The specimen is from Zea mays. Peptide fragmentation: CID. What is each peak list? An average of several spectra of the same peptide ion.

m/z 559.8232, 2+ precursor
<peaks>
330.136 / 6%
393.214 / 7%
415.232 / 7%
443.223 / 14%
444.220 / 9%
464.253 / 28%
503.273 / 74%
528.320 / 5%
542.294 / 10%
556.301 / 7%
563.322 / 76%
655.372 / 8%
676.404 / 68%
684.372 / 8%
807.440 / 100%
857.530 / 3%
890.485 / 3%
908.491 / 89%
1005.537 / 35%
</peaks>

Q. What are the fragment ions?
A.
ion	m/z
y3 +AFR	393.214
y4 +A	464.253
y5 +V	563.322
y6 +L	676.404
y7 +M	807.440
y8 +T	908.491
y9 +P	1005.537
y9 2+	503.273
b4	443.223
b5 +L	556.301
b6 +V	655.372
y8-H2O	890.485
a4	415.232
internal PTMLV	542.294
b4 M+1	444.220

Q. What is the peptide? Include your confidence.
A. LPTMLVAAFR
P(correct): 99%
Runners-up: none in contention

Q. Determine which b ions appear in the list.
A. b4, b5 and b6.